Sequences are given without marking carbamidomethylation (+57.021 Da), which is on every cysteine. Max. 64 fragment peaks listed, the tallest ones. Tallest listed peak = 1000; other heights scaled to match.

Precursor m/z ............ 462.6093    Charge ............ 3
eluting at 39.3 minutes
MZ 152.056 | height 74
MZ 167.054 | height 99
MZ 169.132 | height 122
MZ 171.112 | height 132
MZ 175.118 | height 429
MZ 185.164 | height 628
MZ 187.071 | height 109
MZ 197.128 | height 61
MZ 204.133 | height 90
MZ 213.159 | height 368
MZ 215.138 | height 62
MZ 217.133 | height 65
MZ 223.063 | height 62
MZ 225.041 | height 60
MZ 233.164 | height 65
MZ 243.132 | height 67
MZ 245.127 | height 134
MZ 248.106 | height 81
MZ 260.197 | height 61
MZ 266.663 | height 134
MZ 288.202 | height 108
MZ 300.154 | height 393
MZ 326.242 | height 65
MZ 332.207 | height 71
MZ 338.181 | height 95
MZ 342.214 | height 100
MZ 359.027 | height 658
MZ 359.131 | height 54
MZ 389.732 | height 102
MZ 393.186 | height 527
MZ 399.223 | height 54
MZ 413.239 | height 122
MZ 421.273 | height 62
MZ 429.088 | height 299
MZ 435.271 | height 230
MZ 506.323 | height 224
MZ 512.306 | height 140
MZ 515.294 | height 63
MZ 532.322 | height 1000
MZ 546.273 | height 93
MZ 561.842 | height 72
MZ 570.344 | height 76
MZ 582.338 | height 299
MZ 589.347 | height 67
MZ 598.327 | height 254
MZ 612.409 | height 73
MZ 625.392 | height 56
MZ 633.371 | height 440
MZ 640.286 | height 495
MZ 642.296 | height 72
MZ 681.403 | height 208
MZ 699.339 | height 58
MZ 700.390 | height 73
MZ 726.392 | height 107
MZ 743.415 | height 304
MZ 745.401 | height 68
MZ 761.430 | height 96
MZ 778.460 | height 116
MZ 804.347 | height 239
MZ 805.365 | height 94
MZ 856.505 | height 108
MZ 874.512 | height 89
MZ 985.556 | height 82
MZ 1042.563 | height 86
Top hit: IVLGELQTPFIR
Assignment confidence: 0.99
Modified residues: none | Elemental formula: C65H108N16O17 | Calculated mass: 1384.8078 Da | Matched intensity: 50% | Cleavages seen: 9 of 11 | Order taken from the database: I1-V2, G4-E5
Fragment matches:
MZ 152.056 | height 74 | assignment unknown
MZ 167.054 | height 99 | assignment unknown
MZ 169.132 | height 122 | assignment unknown
MZ 171.112 | height 132 | assignment internal LG
MZ 175.118 | height 429 | assignment y1
MZ 185.164 | height 628 | assignment a2
MZ 187.071 | height 109 | assignment internal GE
MZ 197.128 | height 61 | assignment unknown
MZ 204.133 | height 90 | assignment unknown
MZ 213.159 | height 368 | assignment b2
MZ 215.138 | height 62 | assignment internal EL-CO
MZ 217.133 | height 65 | assignment internal PF-CO
MZ 223.063 | height 62 | assignment unknown
MZ 225.041 | height 60 | assignment unknown
MZ 233.164 | height 65 | assignment unknown
MZ 243.132 | height 67 | assignment internal EL
MZ 245.127 | height 134 | assignment internal PF
MZ 248.106 | height 81 | assignment unknown
MZ 260.197 | height 61 | assignment unknown
MZ 266.663 | height 134 | assignment y4++
MZ 288.202 | height 108 | assignment y2
MZ 300.154 | height 393 | assignment internal LGE
MZ 326.242 | height 65 | assignment b3
MZ 332.207 | height 71 | assignment unknown
MZ 338.181 | height 95 | assignment unknown
MZ 342.214 | height 100 | assignment unknown
MZ 359.027 | height 658 | assignment unknown
MZ 359.131 | height 54 | assignment unknown
MZ 389.732 | height 102 | assignment unknown
MZ 393.186 | height 527 | assignment unknown
MZ 399.223 | height 54 | assignment internal VLGE
MZ 413.239 | height 122 | assignment internal LGEL
MZ 421.273 | height 62 | assignment unknown
MZ 429.088 | height 299 | assignment unknown
MZ 435.271 | height 230 | assignment y3
MZ 506.323 | height 224 | assignment unknown
MZ 512.306 | height 140 | assignment b5
MZ 515.294 | height 63 | assignment y4-NH3
MZ 532.322 | height 1000 | assignment y4
MZ 546.273 | height 93 | assignment unknown
MZ 561.842 | height 72 | assignment unknown
MZ 570.344 | height 76 | assignment unknown
MZ 582.338 | height 299 | assignment unknown
MZ 589.347 | height 67 | assignment unknown
MZ 598.327 | height 254 | assignment unknown
MZ 612.409 | height 73 | assignment unknown
MZ 625.392 | height 56 | assignment b6
MZ 633.371 | height 440 | assignment y5
MZ 640.286 | height 495 | assignment unknown
MZ 642.296 | height 72 | assignment unknown
MZ 681.403 | height 208 | assignment unknown
MZ 699.339 | height 58 | assignment unknown
MZ 700.390 | height 73 | assignment unknown
MZ 726.392 | height 107 | assignment unknown
MZ 743.415 | height 304 | assignment y6-H2O
MZ 745.401 | height 68 | assignment unknown
MZ 761.430 | height 96 | assignment y6
MZ 778.460 | height 116 | assignment unknown
MZ 804.347 | height 239 | assignment unknown
MZ 805.365 | height 94 | assignment unknown
MZ 856.505 | height 108 | assignment y7-H2O
MZ 874.512 | height 89 | assignment y7
MZ 985.556 | height 82 | assignment unknown
MZ 1042.563 | height 86 | assignment y9-H2O

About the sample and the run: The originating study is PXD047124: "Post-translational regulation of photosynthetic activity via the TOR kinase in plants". The sample under study is from Nicotiana benthamiana. The study asks how TOR kinase regulates the chloroplast ppGpp synthase RSH3. Proteomic runs in Nicotiana benthamiana leaves test proximity labelling of proteins by TurboID-LST8 against a TurboID-YFP control (with or without co-expressed RSH3-GFP, 30 min or 2 h biotin). They also map phosphosites on immunoprecipitated RSH3 N-terminal region-GFP after TOR inhibition with AZD-8055 or a mock control. Conditions of this sample: material: leaf; treatment: vehicle (DMSO). Protease for the digest: trypsin. Setup: Q Exactive, HCD.